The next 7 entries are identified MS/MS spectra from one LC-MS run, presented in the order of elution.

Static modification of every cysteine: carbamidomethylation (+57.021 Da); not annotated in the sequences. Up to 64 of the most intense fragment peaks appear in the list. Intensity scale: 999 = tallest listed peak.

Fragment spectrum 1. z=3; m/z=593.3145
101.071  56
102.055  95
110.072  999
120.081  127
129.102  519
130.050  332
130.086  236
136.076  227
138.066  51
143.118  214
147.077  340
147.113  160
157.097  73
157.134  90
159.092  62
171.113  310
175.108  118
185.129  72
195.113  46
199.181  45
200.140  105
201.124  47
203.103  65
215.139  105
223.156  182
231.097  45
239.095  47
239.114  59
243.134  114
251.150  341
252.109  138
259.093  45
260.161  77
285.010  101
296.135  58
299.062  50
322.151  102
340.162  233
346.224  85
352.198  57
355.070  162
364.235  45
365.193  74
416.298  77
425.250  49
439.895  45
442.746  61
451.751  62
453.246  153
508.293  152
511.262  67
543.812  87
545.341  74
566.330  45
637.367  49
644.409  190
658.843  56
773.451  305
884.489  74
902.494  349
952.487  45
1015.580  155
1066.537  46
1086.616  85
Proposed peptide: TTHLIAKEEMIHNLQ
Est. probability: 99%
Explained peaks:
101.071  56 immonium Q
102.055  95 immonium E
110.072  999 immonium H
120.081  127 ?
129.102  519 ?
130.050  332 y_1-17
130.086  236 ?
136.076  227 ?
138.066  51 ?
143.118  214 ?
147.077  340 y_1
147.113  160 ?
157.097  73 ?
157.134  90 ?
159.092  62 ?
171.113  310 ?
175.108  118 a_2
185.129  72 ?
195.113  46 ?
199.181  45 ?
200.140  105 ?
201.124  47 ?
203.103  65 b_2
215.139  105 ?
223.156  182 ?
231.097  45 ?
239.095  47 ?
239.114  59 ?
243.134  114 y_2-17
251.150  341 ?
252.109  138 ?
259.093  45 ?
260.161  77 y_2
285.010  101 ?
296.135  58 ?
299.062  50 ?
322.151  102 b_3-18
340.162  233 b_3
346.224  85 ?
352.198  57 int THL
355.070  162 ?
364.235  45 int HLI
365.193  74 int IHN
416.298  77 ?
425.250  49 a_4
439.895  45 ?
442.746  61 ?
451.751  62 ?
453.246  153 b_4
508.293  152 ?
511.262  67 y_4
543.812  87 ?
545.341  74 ?
566.330  45 b_5
637.367  49 b_6
644.409  190 ?
658.843  56 ?
773.451  305 ?
884.489  74 ?
902.494  349 ?
952.487  45 ?
1015.580  155 ?
1066.537  46 ?
1086.616  85 ?

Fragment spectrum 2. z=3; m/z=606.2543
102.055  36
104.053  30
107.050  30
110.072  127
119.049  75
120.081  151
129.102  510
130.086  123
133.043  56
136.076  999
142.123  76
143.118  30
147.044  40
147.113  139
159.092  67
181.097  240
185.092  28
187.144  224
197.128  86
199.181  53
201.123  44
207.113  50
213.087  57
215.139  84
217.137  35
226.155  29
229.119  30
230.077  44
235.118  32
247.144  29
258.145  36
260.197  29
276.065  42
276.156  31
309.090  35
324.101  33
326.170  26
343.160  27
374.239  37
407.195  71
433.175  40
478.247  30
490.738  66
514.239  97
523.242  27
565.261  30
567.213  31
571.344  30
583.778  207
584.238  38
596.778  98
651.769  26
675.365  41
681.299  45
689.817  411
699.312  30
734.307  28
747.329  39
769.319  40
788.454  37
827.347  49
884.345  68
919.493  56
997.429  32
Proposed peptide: YCDPDSYHRRDFW
Est. probability: 90%
Explained peaks:
102.055  36 ?
104.053  30 ?
107.050  30 ?
110.072  127 immonium H
119.049  75 ?
120.081  151 immonium F
129.102  510 ?
130.086  123 ?
133.043  56 immonium C(cam)
136.076  999 immonium Y
142.123  76 ?
143.118  30 ?
147.044  40 ?
147.113  139 ?
159.092  67 immonium W
181.097  240 ?
185.092  28 ?
187.144  224 ?
197.128  86 ?
199.181  53 ?
201.123  44 ?
207.113  50 ?
213.087  57 ?
215.139  84 ?
217.137  35 ?
226.155  29 ?
229.119  30 ?
230.077  44 ?
235.118  32 ?
247.144  29 ?
258.145  36 ?
260.197  29 ?
276.065  42 ?
276.156  31 ?
309.090  35 ?
324.101  33 b_2
326.170  26 ?
343.160  27 ?
374.239  37 ?
407.195  71 ?
433.175  40 ?
478.247  30 ?
490.738  66 ?
514.239  97 ?
523.242  27 ?
565.261  30 ?
567.213  31 ?
571.344  30 ?
583.778  207 y_8^2
584.238  38 ?
596.778  98 ?
651.769  26 ?
675.365  41 ?
681.299  45 y_10-17^2
689.817  411 y_10^2
699.312  30 ?
734.307  28 ?
747.329  39 y_11^2
769.319  40 ?
788.454  37 ?
827.347  49 y_12^2
884.345  68 ?
919.493  56 ?
997.429  32 ?

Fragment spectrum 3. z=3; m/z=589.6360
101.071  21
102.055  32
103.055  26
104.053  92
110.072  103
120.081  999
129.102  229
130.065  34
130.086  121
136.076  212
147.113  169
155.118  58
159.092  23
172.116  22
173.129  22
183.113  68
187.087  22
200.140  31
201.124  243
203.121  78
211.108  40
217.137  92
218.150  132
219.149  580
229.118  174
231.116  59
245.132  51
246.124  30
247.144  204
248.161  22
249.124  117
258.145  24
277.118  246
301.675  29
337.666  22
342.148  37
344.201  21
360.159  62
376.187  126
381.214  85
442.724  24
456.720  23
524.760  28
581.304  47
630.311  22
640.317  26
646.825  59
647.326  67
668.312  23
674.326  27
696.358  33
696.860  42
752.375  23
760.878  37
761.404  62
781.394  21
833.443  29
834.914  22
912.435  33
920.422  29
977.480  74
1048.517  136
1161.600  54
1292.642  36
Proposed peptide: VFEVMLATDRSHYAK
Est. probability: 99%
Explained peaks:
101.071  21 ?
102.055  32 immonium E
103.055  26 ?
104.053  92 immonium M
110.072  103 immonium H
120.081  999 immonium F
129.102  229 y_1-18
130.065  34 ?
130.086  121 y_1-17
136.076  212 immonium Y
147.113  169 y_1
155.118  58 ?
159.092  23 ?
172.116  22 ?
173.129  22 ?
183.113  68 ?
187.087  22 ?
200.140  31 y_2-18
201.124  243 y_2-17
203.121  78 int VM-28
211.108  40 int EV-18
217.137  92 int ML-28
218.150  132 y_2
219.149  580 a_2
229.118  174 int EV
231.116  59 int VM
245.132  51 int ML
246.124  30 ?
247.144  204 b_2
248.161  22 ?
249.124  117 int FE-28
258.145  24 ?
277.118  246 int FE
301.675  29 ?
337.666  22 ?
342.148  37 int EVM-18
344.201  21 int VML
360.159  62 int EVM
376.187  126 b_3
381.214  85 y_3
442.724  24 ?
456.720  23 ?
524.760  28 y_9^2
581.304  47 y_10^2
630.311  22 ?
640.317  26 ?
646.825  59 y_11^2
647.326  67 y_11^2 13C
668.312  23 ?
674.326  27 ?
696.358  33 y_12^2
696.860  42 y_12^2 13C
752.375  23 ?
760.878  37 y_13^2
761.404  62 y_6
781.394  21 ?
833.443  29 ?
834.914  22 ?
912.435  33 ?
920.422  29 ?
977.480  74 y_8
1048.517  136 y_9
1161.600  54 y_10
1292.642  36 y_11

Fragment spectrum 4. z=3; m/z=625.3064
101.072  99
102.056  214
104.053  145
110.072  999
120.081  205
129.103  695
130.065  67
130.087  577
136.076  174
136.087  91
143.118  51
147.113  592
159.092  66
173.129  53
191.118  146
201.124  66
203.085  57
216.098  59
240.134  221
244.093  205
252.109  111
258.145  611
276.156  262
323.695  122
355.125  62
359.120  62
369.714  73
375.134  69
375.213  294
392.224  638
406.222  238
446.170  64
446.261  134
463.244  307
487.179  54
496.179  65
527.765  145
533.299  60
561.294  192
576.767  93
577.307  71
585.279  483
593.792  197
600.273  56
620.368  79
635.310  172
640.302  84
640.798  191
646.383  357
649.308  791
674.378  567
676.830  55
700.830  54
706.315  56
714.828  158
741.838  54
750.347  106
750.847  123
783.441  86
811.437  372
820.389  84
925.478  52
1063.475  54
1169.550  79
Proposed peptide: AFRWLHNEDQMAVEK
Est. probability: 99%
Explained peaks:
101.072  99 immonium Q
102.056  214 immonium E
104.053  145 immonium M
110.072  999 immonium H
120.081  205 immonium F
129.103  695 y_1-18
130.065  67 ?
130.087  577 y_1-17
136.076  174 ?
136.087  91 ?
143.118  51 ?
147.113  592 y_1
159.092  66 immonium W
173.129  53 ?
191.118  146 a_2
201.124  66 ?
203.085  57 int MA
216.098  59 int NE-28
240.134  221 ?
244.093  205 int NE
252.109  111 int HN
258.145  611 y_2-18
276.156  262 y_2
323.695  122 ?
355.125  62 ?
359.120  62 int NED
369.714  73 ?
375.134  69 int DQM
375.213  294 b_3
392.224  638 ?
406.222  238 b_6^2
446.170  64 int DQMA
446.261  134 y_4
463.244  307 b_7^2
487.179  54 int NEDQ
496.179  65 int HNED
527.765  145 b_8^2
533.299  60 a_4
561.294  192 b_4
576.767  93 b_9-17^2
577.307  71 y_5
585.279  483 b_9^2
593.792  197 ?
600.273  56 ?
620.368  79 ?
635.310  172 ?
640.302  84 b_10-18^2
640.798  191 b_10-17^2
646.383  357 a_5
649.308  791 b_10^2
674.378  567 b_5
676.830  55 ?
700.830  54 ?
706.315  56 b_11-17^2
714.828  158 b_11^2
741.838  54 b_12-17^2
750.347  106 b_12^2
750.847  123 b_12^2 13C
783.441  86 a_6
811.437  372 b_6
820.389  84 y_7
925.478  52 b_7
1063.475  54 y_9
1169.550  79 b_9

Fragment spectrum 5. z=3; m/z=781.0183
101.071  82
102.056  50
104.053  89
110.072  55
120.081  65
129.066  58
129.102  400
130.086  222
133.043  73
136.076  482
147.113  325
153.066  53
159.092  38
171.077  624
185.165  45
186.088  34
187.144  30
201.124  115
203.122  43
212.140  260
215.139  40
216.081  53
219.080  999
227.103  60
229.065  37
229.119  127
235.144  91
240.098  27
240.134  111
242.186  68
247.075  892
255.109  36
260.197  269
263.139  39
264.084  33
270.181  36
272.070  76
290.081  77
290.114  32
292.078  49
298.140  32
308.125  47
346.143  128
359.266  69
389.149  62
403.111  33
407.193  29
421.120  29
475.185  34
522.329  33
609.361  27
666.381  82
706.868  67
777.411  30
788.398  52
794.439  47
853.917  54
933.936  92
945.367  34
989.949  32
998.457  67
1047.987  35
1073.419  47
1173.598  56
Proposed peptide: DMVECMYGRNYQQGSYVIK
Est. probability: 99%
Explained peaks:
101.071  82 immonium Q
102.056  50 immonium E
104.053  89 immonium M
110.072  55 ?
120.081  65 ?
129.066  58 ?
129.102  400 y_1-18
130.086  222 y_1-17
133.043  73 immonium C(cam)
136.076  482 immonium Y
147.113  325 y_1
153.066  53 ?
159.092  38 ?
171.077  624 ?
185.165  45 ?
186.088  34 int QG
187.144  30 ?
201.124  115 int VE-28
203.122  43 ?
212.140  260 ?
215.139  40 ?
216.081  53 ?
219.080  999 a_2
227.103  60 ?
229.065  37 b_2-18
229.119  127 int VE
235.144  91 int YV-28
240.098  27 ?
240.134  111 ?
242.186  68 y_2-18
247.075  892 b_2
255.109  36 ?
260.197  269 y_2
263.139  39 int YV
264.084  33 int CM-28
270.181  36 ?
272.070  76 int EC-18
290.081  77 int EC
290.114  32 int GSY-18
292.078  49 int CM
298.140  32 ?
308.125  47 int GSY
346.143  128 b_3
359.266  69 y_3
389.149  62 int VEC
403.111  33 int ECM-18
407.193  29 int GSYV
421.120  29 int ECM
475.185  34 b_4
522.329  33 y_4
609.361  27 y_5
666.381  82 y_6
706.868  67 y_12^2
777.411  30 y_7-17
788.398  52 y_13^2
794.439  47 y_7
853.917  54 y_14^2
933.936  92 y_15^2
945.367  34 ?
989.949  32 y_16-17^2
998.457  67 y_16^2
1047.987  35 y_17^2
1073.419  47 ?
1173.598  56 ?

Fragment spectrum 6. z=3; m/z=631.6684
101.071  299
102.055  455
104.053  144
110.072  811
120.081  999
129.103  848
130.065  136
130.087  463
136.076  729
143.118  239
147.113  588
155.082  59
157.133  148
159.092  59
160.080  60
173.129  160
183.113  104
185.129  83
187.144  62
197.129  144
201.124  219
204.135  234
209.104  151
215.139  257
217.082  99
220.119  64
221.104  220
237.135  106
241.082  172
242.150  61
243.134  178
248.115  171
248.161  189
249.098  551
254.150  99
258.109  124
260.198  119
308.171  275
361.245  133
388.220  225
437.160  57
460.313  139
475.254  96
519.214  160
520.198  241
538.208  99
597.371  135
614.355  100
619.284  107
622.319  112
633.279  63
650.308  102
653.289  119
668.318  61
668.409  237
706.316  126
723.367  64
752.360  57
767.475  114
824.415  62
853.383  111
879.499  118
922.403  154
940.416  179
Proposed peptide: QHMGTLLSEEVAHVLTK
Est. probability: 99%
Explained peaks:
101.071  299 a_1
102.055  455 immonium E
104.053  144 immonium M
110.072  811 immonium H
120.081  999 ?
129.103  848 y_1-18
130.065  136 ?
130.087  463 y_1-17
136.076  729 ?
143.118  239 ?
147.113  588 y_1
155.082  59 ?
157.133  148 ?
159.092  59 ?
160.080  60 ?
173.129  160 ?
183.113  104 ?
185.129  83 ?
187.144  62 ?
197.129  144 ?
201.124  219 ?
204.135  234 ?
209.104  151 ?
215.139  257 ?
217.082  99 ?
220.119  64 ?
221.104  220 ?
237.135  106 ?
241.082  172 ?
242.150  61 ?
243.134  178 ?
248.115  171 b_2-18
248.161  189 y_2
249.098  551 b_2-17
254.150  99 ?
258.109  124 ?
260.198  119 ?
308.171  275 int VAH
361.245  133 y_3
388.220  225 ?
437.160  57 b_4-17
460.313  139 y_4
475.254  96 ?
519.214  160 ?
520.198  241 ?
538.208  99 b_5-17
597.371  135 y_5
614.355  100 ?
619.284  107 ?
622.319  112 ?
633.279  63 ?
650.308  102 b_6-18
653.289  119 ?
668.318  61 b_6
668.409  237 y_6
706.316  126 ?
723.367  64 ?
752.360  57 ?
767.475  114 y_7
824.415  62 ?
853.383  111 ?
879.499  118 y_8-17
922.403  154 ?
940.416  179 ?

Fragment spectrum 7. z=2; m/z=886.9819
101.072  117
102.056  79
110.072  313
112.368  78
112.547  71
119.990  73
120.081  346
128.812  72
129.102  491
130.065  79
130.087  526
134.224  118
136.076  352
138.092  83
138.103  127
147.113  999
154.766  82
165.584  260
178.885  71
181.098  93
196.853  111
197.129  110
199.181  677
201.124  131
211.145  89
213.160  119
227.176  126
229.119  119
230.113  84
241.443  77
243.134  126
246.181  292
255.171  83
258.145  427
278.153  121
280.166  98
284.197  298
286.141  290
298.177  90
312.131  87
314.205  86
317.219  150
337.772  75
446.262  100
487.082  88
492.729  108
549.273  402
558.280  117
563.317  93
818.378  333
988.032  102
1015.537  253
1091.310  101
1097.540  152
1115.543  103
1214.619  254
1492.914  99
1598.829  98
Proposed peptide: EFGDRVNPLSVLEAVK
Est. probability: 90%
Explained peaks:
101.072  117 ?
102.056  79 a_1
110.072  313 ?
112.368  78 ?
112.547  71 ?
119.990  73 ?
120.081  346 immonium F
128.812  72 ?
129.102  491 y_1-18
130.065  79 ?
130.087  526 y_1-17
134.224  118 ?
136.076  352 ?
138.092  83 ?
138.103  127 ?
147.113  999 y_1
154.766  82 ?
165.584  260 ?
178.885  71 ?
181.098  93 ?
196.853  111 ?
197.129  110 ?
199.181  677 ?
201.124  131 ?
211.145  89 ?
213.160  119 ?
227.176  126 ?
229.119  119 ?
230.113  84 ?
241.443  77 ?
243.134  126 ?
246.181  292 y_2
255.171  83 ?
258.145  427 ?
278.153  121 ?
280.166  98 int PLS-18
284.197  298 ?
286.141  290 ?
298.177  90 int PLS
312.131  87 ?
314.205  86 ?
317.219  150 y_3
337.772  75 ?
446.262  100 y_4
487.082  88 ?
492.729  108 ?
549.273  402 b_10-18^2
558.280  117 b_10^2
563.317  93 ?
818.378  333 b_7
988.032  102 ?
1015.537  253 ?
1091.310  101 ?
1097.540  152 b_10-18
1115.543  103 b_10
1214.619  254 b_11
1492.914  99 ?
1598.829  98 ?

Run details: organism=Mus musculus. Epithelial cells were lysed in boiling SDS buffer, digested with LysC by FASP and fractionated by SAX into pH fractions. Mucus samples were prepared by FASP with guanidinium chloride. Analysis was by nanoLC-MS/MS on a Q Exactive. Sample conditions: fraction: SAX fraction pH 3. Fragmentation mode: HCD.